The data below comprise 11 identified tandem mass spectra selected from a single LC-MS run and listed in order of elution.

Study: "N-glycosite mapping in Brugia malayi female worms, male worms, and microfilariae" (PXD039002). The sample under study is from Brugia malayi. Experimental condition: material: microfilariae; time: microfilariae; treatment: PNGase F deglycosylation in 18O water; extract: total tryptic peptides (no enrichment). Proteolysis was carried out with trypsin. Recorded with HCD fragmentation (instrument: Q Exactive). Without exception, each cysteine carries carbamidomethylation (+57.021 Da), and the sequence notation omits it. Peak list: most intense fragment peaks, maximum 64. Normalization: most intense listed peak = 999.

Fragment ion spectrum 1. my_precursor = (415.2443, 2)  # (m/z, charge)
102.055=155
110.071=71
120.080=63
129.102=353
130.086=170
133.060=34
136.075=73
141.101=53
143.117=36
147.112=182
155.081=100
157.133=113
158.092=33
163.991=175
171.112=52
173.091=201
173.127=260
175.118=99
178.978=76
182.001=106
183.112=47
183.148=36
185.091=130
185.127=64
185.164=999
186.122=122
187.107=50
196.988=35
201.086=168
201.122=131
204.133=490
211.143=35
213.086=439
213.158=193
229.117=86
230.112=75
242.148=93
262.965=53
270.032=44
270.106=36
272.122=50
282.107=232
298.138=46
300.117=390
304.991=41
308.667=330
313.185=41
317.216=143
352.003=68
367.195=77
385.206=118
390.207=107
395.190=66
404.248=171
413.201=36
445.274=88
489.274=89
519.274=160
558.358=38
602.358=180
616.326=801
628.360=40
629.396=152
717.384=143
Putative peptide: AEALGALGK
P(correct): 0.90
Alternatives: none in contention
Mods: none; Monoisotopic mass: 828.4705 Da; Error: +4.2 ppm; Matched intensity: 29%; Species: Brugia malayi; Precursor neutral mass: 828.474 Da; Residues whose order the peaks leave open: A1-E2, G5-A6
Labelled peaks:
147.112: y1+
204.133: y2+
317.216: y3+
445.274: y5+
558.358: y6+
629.396: y7+
201.086: b2+
272.122: b3+
385.206: b4+
129.102: y1-H2O+
130.086: y1-NH3+
186.122: y2-H2O+
187.107: y2-NH3+
367.195: b4-H2O+
173.091: a2+
242.148: ALG internal
313.185: ALGA internal
102.055: imm. E

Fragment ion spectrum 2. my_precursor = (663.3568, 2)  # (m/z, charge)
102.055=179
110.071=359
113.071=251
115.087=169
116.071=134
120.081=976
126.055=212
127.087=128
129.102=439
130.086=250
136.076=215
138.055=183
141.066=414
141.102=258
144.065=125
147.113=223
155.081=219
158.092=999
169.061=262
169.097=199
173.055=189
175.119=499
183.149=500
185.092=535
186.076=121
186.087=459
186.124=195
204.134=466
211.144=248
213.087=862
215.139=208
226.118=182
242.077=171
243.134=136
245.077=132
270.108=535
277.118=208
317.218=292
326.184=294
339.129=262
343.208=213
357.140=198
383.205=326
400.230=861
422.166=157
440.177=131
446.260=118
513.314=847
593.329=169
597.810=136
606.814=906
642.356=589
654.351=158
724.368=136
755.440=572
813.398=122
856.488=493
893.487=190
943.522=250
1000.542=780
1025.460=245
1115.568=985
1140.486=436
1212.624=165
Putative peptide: LPDGSTLEIGPAR
P(correct): 0.99
Alternatives: none in contention
Mods: none; Monoisotopic mass: 1324.6987 Da; Error: +0.3 ppm; Matched intensity: 63%; Species: Brugia malayi; Precursor neutral mass: 1324.699 Da; Residues whose order the peaks leave open: P11-A12
Labelled peaks:
175.119: y1+
343.208: y3+
400.230: y4+
513.314: y5+
642.356: y6+
755.440: y7+
856.488: y8+
943.522: y9+
1000.542: y10+
1115.568: y11+
1212.624: y12+
606.814: y12++
211.144: b2+
813.398: b8+
158.092: y1-NH3+
326.184: y3-NH3+
383.205: y4-NH3+
597.810: y12-H2O++
183.149: a2+
654.351: precursor-H2O++
127.087: GP-CO internal
141.102: PA-CO internal
155.081: GP internal
169.097: PA internal
173.055: DG internal
185.092: PD-CO internal
213.087: PD internal
215.139: TL internal
226.118: GPA internal
243.134: LE internal
270.108: PDG internal
357.140: PDGS internal
102.055: imm. E

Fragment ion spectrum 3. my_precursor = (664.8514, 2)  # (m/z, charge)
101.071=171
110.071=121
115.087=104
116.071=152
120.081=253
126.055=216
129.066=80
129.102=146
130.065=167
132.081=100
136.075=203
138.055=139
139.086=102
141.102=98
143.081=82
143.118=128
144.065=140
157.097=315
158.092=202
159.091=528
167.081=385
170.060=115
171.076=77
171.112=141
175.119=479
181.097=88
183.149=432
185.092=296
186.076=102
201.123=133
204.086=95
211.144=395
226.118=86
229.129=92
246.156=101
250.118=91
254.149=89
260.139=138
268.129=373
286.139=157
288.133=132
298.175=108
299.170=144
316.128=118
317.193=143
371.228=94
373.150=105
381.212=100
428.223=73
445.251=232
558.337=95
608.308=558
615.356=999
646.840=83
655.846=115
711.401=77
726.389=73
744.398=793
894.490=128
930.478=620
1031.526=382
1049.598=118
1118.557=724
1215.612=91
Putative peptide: LPSTWEGIQAAR
P(correct): 0.99
Alternatives: none in contention
Mods: none; Monoisotopic mass: 1327.6884 Da; Error: -0.2 ppm; Matched intensity: 75%; Species: Brugia malayi; Precursor neutral mass: 1327.688 Da; Residues whose order the peaks leave open: none
Labelled peaks:
175.119: y1+
246.156: y2+
317.193: y3+
445.251: y4+
558.337: y5+
615.356: y6+
744.398: y7+
930.478: y8+
1031.526: y9+
1118.557: y10+
1215.612: y11+
608.308: y11++
211.144: b2+
298.175: b3+
158.092: y1-NH3+
229.129: y2-NH3+
428.223: y4-NH3+
726.389: y7-H2O+
381.212: b4-H2O+
183.149: a2+
655.846: precursor-H2O++
115.087: AA-CO internal
143.081: AA internal
143.118: GI-CO internal
157.097: PS-CO internal
167.081: PS-H2O internal
171.112: GI internal
185.092: PS internal
260.139: TW-CO internal
268.129: PST-H2O internal
286.139: PST internal
288.133: TW internal
299.170: GIQ internal
316.128: WE internal
373.150: WEG internal
101.071: imm. Q
159.091: imm. W

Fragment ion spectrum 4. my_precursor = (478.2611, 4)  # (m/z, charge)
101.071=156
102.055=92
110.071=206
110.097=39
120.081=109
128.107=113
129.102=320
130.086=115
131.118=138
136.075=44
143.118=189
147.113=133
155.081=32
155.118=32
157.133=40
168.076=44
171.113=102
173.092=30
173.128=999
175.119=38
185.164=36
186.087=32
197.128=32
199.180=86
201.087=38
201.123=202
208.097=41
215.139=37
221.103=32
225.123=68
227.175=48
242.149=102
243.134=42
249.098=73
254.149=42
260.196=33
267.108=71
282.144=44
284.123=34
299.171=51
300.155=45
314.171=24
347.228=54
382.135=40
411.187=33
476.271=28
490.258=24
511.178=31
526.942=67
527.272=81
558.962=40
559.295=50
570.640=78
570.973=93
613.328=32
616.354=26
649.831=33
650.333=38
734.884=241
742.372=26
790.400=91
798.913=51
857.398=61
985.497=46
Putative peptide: TVLQGLEALKDEHESIK
P(correct): 0.99
Alternatives: none in contention
Mods: none; Monoisotopic mass: 1909.0157 Da; Error: -0.2 ppm; Matched intensity: 77%; Precursor neutral mass: 1909.015 Da; Residues whose order the peaks leave open: T1-V2, G5-L6, E7-L9
Labelled peaks:
147.113: y1+
260.196: y2+
347.228: y3+
476.271: y4+
613.328: y5+
742.372: y6+
857.398: y7+
985.497: y8+
649.831: y11++
734.884: y13++
490.258: y13+++
798.913: y14++
570.640: y15+++
201.123: b2+
129.102: y1-H2O+
130.086: y1-NH3+
790.400: y14-NH3++
173.128: a2+
143.118: GL-CO internal
171.113: GL internal
173.092: EA-CO internal
186.087: QG internal
201.087: EA internal
215.139: LE-CO internal
225.123: LE-H2O internal
242.149: LQ internal
243.134: LE internal
249.098: EH-H2O internal
267.108: EH internal
282.144: GLE-H2O internal
299.171: LQG internal
300.155: GLE internal
314.171: LEA internal
382.135: DEH internal
511.178: DEHE internal
101.071: imm. Q
102.055: imm. E
110.071: imm. H
570.973: y15+++ M+1
650.333: y11++ M+1

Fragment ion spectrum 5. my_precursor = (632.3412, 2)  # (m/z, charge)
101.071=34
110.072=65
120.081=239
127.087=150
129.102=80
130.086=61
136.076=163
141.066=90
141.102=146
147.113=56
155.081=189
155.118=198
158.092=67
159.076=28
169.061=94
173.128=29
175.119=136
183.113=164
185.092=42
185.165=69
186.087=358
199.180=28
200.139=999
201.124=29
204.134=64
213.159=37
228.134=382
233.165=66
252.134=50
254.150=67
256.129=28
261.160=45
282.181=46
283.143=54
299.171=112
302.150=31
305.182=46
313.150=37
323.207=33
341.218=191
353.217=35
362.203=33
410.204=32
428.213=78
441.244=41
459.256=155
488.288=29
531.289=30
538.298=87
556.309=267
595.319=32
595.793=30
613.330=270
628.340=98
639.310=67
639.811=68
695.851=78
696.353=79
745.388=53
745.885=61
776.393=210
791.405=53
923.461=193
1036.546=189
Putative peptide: NILFYGPPGTGK
P(correct): 0.98
Alternatives: none in contention
Mods: none; Monoisotopic mass: 1262.6659 Da; Error: +1.5 ppm; Matched intensity: 64%; Precursor neutral mass: 1262.668 Da; Residues whose order the peaks leave open: N1-I2
Labelled peaks:
147.113: y1+
204.134: y2+
305.182: y3+
362.203: y4+
459.256: y5+
556.309: y6+
613.330: y7+
776.393: y8+
923.461: y9+
1036.546: y10+
228.134: b2+
341.218: b3+
488.288: b4+
129.102: y1-H2O+
130.086: y1-NH3+
441.244: y5-H2O+
538.298: y6-H2O+
595.319: y7-H2O+
323.207: b3-H2O+
200.139: a2+
127.087: GP-CO internal
141.066: GT-H2O internal
155.081: GP internal
159.076: GT internal
233.165: LF-CO internal
252.134: GPP internal
256.129: PGT internal
261.160: LF internal
313.150: PGTG internal
410.204: PPGTG internal
120.081: imm. F
136.076: imm. Y

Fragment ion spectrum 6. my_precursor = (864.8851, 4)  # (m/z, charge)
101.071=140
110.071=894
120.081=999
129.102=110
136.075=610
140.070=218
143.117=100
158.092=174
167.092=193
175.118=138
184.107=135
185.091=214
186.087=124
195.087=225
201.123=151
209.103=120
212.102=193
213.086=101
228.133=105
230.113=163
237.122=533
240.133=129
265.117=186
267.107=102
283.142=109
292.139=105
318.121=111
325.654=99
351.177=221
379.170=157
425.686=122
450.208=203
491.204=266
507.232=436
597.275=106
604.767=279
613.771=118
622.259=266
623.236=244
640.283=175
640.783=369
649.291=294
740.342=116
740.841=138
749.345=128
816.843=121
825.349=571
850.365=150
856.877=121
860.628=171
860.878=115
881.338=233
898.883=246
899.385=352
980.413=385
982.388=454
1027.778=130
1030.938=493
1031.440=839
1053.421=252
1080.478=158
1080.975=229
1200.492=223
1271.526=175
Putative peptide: QTFPGHESDINAVTYFPSGHAFATGSDDATCR
P(correct): 0.90
Alternatives: none in contention
Mods: only the fixed ones; Monoisotopic mass: 3455.5113 Da; Error: -0.0 ppm; Matched intensity: 90%; Species: Brugia malayi; Precursor neutral mass: 3455.511 Da; Residues whose order the peaks leave open: Q1-T2, F3-N11, P17-H20, G25-D27, A29-C31
Labelled peaks:
175.118: y1+
507.232: y4+
622.259: y5+
881.338: y8+
982.388: y9+
1053.421: y10+
1200.492: y11+
1271.526: y12+
825.349: y16++
898.883: y17++
980.413: y18++
1030.938: y19++
1080.478: y20++
230.113: b2+
613.771: b11++
649.291: b12++
749.345: b14++
158.092: y1-NH3+
318.121: y2-NH3+
816.843: y16-NH3++
212.102: b2-H2O+
213.086: b2-NH3+
325.654: b6-H2O++
491.204: b9-H2O++
604.767: b11-H2O++
640.283: b12-H2O++
640.783: b12-NH3++
740.342: b14-H2O++
740.841: b14-NH3++
101.071: a1+
860.628: precursor-NH3++++
167.092: GH-CO internal
185.091: PS internal
186.087: NA internal
195.087: GH internal
201.123: VT internal
209.103: HA internal
228.133: IN internal
237.122: TY-CO internal
265.117: TY internal
267.107: HE internal
292.139: PGH internal
379.170: PSGH internal
450.208: PSGHA internal
597.275: PSGHAF internal
623.236: PGHESD internal
110.071: imm. H
120.081: imm. F
136.075: imm. Y
860.878: precursor-NH3++++ M+1
899.385: y17++ M+1
1031.440: y19++ M+1
1080.975: y20++ M+1

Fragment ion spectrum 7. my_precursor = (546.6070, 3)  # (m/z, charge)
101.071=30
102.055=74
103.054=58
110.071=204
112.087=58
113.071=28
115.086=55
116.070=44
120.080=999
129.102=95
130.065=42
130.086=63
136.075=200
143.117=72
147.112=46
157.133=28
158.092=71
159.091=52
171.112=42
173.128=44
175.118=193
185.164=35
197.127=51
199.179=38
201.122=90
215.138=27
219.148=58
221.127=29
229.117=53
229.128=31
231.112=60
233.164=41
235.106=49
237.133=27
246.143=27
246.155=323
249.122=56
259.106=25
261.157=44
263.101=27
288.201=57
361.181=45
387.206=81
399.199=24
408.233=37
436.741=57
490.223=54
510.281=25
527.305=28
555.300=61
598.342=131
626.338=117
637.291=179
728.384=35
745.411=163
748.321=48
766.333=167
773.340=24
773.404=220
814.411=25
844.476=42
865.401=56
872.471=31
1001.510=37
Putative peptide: RPPGFAFVEFEDAR
P(correct): 0.99
Alternatives: none in contention
Mods: none; Monoisotopic mass: 1636.7998 Da; Error: -0.4 ppm; Matched intensity: 66%; Precursor neutral mass: 1636.799 Da; Residues whose order the peaks leave open: R1-G4
Labelled peaks:
175.118: y1+
246.155: y2+
361.181: y3+
490.223: y4+
637.291: y5+
766.333: y6+
865.401: y7+
408.233: b4+
555.300: b5+
626.338: b6+
773.404: b7+
387.206: b7++
872.471: b8+
436.741: b8++
1001.510: b9+
158.092: y1-NH3+
229.128: y2-NH3+
748.321: y6-H2O+
237.133: b2-NH3+
527.305: a5+
598.342: a6+
745.411: a7+
844.476: a8+
201.122: VE-CO internal
229.117: VE internal
399.199: PPGF internal
102.055: imm. E
112.087: imm. R-NH3
120.080: imm. F

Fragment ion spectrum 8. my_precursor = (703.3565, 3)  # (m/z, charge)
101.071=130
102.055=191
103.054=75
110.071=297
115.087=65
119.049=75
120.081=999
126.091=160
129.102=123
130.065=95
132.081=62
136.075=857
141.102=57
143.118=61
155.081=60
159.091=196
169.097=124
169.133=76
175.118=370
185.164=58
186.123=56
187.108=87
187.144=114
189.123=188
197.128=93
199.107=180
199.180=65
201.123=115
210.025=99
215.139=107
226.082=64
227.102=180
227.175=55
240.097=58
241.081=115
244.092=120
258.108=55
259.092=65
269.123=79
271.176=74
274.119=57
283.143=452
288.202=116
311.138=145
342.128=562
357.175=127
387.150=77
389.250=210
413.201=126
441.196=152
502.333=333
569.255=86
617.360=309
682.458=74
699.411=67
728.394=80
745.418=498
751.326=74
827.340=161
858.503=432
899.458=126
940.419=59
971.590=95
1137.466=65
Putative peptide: FYPEDVQEEIIQDITLR
P(correct): 0.99
Alternatives: none in contention
Mods: none; Monoisotopic mass: 2107.0474 Da; Error: +0.2 ppm; Matched intensity: 74%; Species: Brugia malayi; Precursor neutral mass: 2107.048 Da; Residues whose order the peaks leave open: F1-Y2, P3-V6, Q7-E9
Labelled peaks:
175.118: y1+
288.202: y2+
389.250: y3+
502.333: y4+
617.360: y5+
745.418: y6+
858.503: y7+
971.590: y8+
899.458: y15++
311.138: b2+
751.326: b6+
1137.466: b9+
271.176: y2-NH3+
186.123: y3-H2O++
728.394: y6-NH3+
283.143: a2+
187.144: IT-CO internal
197.128: IT-H2O internal
199.107: PE-CO internal
199.180: II-CO internal
215.139: IT internal
227.102: PE internal
227.175: II internal
240.097: QE-H2O internal
241.081: EE-H2O internal
244.092: QD internal
258.108: QE internal
259.092: EE internal
342.128: PED internal
357.175: VQE internal
387.150: QEE internal
441.196: PEDV internal
569.255: PEDVQ internal
101.071: imm. Q
102.055: imm. E
120.081: imm. F
136.075: imm. Y

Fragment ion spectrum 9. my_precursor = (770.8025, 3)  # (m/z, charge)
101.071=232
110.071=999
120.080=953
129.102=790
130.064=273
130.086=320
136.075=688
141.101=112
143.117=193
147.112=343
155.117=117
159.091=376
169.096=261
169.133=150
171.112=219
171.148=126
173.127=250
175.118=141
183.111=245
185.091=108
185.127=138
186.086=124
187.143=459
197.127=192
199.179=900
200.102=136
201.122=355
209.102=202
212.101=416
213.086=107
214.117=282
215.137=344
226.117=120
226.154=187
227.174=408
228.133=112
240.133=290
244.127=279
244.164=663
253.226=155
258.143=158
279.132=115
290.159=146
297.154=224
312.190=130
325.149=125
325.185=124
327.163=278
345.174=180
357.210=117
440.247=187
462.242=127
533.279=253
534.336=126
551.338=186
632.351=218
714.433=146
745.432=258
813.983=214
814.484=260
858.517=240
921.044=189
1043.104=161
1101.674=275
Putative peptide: LLSGVTIAQGGVLPNIHAVLLPK
P(correct): 0.90
Alternatives: none in contention
Mods: none; Monoisotopic mass: 2309.3835 Da; Error: +0.9 ppm; Matched intensity: 47%; Species: Brugia malayi; Precursor neutral mass: 2309.386 Da; Residues whose order the peaks leave open: S3-I7, A8-Q9, G10-L13, P14-L21
Labelled peaks:
147.112: y1+
244.164: y2+
1101.674: y10+
551.338: y10++
714.433: y14++
813.983: y16++
227.174: b2+
129.102: y1-H2O+
130.086: y1-NH3+
226.154: y2-H2O+
199.179: a2+
214.117: GGV internal
226.117: SGV-H2O internal
240.133: LSG-H2O internal
244.127: SGV internal
258.143: LSG internal
325.185: LPN internal
345.174: SGVT internal
357.210: LSGV internal
462.242: PNIH internal
533.279: PNIHA internal
632.351: PNIHAV internal
101.071: imm. Q
110.071: imm. H
814.484: y16++ M+1

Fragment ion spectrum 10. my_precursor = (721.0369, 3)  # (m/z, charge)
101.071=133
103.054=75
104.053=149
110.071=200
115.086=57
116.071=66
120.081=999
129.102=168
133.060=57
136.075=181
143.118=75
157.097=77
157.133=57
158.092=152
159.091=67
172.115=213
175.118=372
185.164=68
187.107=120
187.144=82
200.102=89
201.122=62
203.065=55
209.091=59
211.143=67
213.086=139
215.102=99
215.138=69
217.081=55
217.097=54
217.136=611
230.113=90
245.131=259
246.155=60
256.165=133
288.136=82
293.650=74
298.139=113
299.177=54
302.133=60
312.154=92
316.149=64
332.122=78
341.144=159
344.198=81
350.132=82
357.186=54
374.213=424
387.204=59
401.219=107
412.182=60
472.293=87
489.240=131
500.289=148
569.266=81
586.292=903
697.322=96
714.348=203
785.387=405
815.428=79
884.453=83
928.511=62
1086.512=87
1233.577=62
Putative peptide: MLVGVVDTIFSDVAQPDQAR
P(correct): 0.99
Alternatives: none in contention
Mods: none; Monoisotopic mass: 2160.0885 Da; Error: +0.2 ppm; Matched intensity: 81%; Species: Brugia malayi; Precursor neutral mass: 2160.089 Da; Residues whose order the peaks leave open: M1-L2, V6-T8, S11-D12
Labelled peaks:
175.118: y1+
246.155: y2+
374.213: y3+
489.240: y4+
586.292: y5+
293.650: y5++
714.348: y6+
785.387: y7+
884.453: y8+
1086.512: y10+
1233.577: y11+
245.131: b2+
344.198: b3+
401.219: b4+
500.289: b5+
815.428: b8+
928.511: b9+
158.092: y1-NH3+
357.186: y3-NH3+
569.266: y5-NH3+
697.322: y6-NH3+
217.136: a2+
472.293: a5+
129.102: VG-CO internal
157.097: VG internal
187.107: VD-CO internal
187.144: TI-CO internal
200.102: AQ internal
203.065: SD internal
213.086: PD internal
215.102: VD internal
215.138: TI internal
217.081: DT internal
256.165: VGV internal
298.139: VDT-H2O internal
302.133: SDV internal
316.149: VDT internal
332.122: FSD-H2O internal
341.144: QPD internal
350.132: FSD internal
412.182: AQPD internal
101.071: imm. Q
104.053: imm. M
120.081: imm. F

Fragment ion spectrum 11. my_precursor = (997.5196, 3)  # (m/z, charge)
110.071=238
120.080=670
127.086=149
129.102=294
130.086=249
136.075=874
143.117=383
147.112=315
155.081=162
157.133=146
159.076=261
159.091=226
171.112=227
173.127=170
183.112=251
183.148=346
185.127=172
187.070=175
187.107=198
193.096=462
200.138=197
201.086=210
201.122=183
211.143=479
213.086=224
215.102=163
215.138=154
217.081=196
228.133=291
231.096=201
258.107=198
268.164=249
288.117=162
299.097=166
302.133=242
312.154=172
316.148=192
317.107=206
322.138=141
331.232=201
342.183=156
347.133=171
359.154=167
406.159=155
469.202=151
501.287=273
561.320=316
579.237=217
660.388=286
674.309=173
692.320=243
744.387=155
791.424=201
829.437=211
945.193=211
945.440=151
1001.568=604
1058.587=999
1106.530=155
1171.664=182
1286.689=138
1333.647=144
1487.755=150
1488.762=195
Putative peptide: GYTGEAITDVVNIGIGGSDLGPLMVTEALK
P(correct): 0.99
Alternatives: none in contention
Mods: none; Monoisotopic mass: 2989.5318 Da; Error: +1.7 ppm; Matched intensity: 86%; Species: Brugia malayi; Precursor neutral mass: 2989.537 Da; Residues whose order the peaks leave open: G1-T3, G4-A6, T8-V11, N12-I13, G14-I15, G16-S18, P22-L23, T26-E27, A28-L29
Labelled peaks:
147.112: y1+
331.232: y3+
561.320: y5+
660.388: y6+
791.424: y7+
1001.568: y9+
501.287: y9++
1058.587: y10+
1171.664: y11+
1286.689: y12+
1487.755: y15+
744.387: y15++
829.437: y17++
322.138: b3+
579.237: b6+
692.320: b7+
1106.530: b11+
1333.647: b13+
129.102: y1-H2O+
130.086: y1-NH3+
674.309: b7-H2O+
193.096: a2+
127.086: GP-CO internal
143.117: IG-CO internal
155.081: GP internal
157.133: AI-CO internal
159.076: TG internal
171.112: IG internal
173.127: VT-CO internal
183.112: VT-H2O internal
183.148: PL-CO internal
185.127: AI internal
187.070: GE internal
187.107: DV-CO internal
200.138: NI-CO internal
201.086: EA internal
201.122: VT internal
211.143: PL internal
213.086: TE-H2O internal
215.102: DV internal
215.138: IT internal
217.081: TD internal
228.133: NI internal
231.096: TE internal
258.107: GEA internal
268.164: LGP internal
288.117: TGE internal
302.133: TEA internal
316.148: TDV internal
317.107: GGSD internal
342.183: PLM internal
359.154: TGEA internal
136.075: imm. Y
1488.762: y15+ M+1